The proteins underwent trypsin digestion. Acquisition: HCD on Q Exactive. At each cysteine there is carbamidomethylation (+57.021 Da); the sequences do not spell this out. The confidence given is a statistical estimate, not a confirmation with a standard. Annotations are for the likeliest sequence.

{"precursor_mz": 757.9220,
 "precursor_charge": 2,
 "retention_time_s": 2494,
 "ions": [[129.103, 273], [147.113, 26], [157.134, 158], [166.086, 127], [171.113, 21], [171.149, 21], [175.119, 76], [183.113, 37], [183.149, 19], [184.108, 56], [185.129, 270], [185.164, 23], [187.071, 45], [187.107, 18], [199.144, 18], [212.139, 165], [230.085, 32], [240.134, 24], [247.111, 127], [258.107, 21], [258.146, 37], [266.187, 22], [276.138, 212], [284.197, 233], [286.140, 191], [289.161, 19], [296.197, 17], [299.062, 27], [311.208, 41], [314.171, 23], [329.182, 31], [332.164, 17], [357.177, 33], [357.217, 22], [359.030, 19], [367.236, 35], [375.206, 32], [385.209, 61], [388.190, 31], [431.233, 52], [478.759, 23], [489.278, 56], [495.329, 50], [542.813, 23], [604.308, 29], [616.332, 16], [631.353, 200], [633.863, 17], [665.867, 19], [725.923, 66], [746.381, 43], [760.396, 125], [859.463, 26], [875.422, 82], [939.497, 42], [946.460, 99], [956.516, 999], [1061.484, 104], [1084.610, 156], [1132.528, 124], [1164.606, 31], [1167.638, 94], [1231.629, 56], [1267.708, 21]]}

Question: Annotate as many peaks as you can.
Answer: y1 175.119, y2 289.161, y5 631.353, y6 746.381, y7 859.463, y8 956.516, y8²⁺ 478.759, y9 1084.610, y9²⁺ 542.813, y10²⁺ 616.332, y11²⁺ 665.867, b2 185.129, b3 284.197, b4 431.233, y8-NH3 939.497, y11-CH4SO²⁺ 633.863, b3-H2O 266.187, b4-CH4SO 367.236, b5-CH4SO 495.329, a2 157.134, precursor-CH4SO²⁺ 725.923, int. VM[+15.9949] 247.111, int. M[+15.9949]K 276.138, int. VM[+15.9949]K 375.206

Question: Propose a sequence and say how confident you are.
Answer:
1. ALVM[+15.9949]KPIDTQLNR (confidence 99%)

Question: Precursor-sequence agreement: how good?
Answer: Expected m/z 757.9216; deviation +0.5 ppm.

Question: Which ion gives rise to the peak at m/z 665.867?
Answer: The annotation at m/z 665.867 is y11²⁺, which stands for the last 11 residues (VMKPIDTQLNR), charge 2+.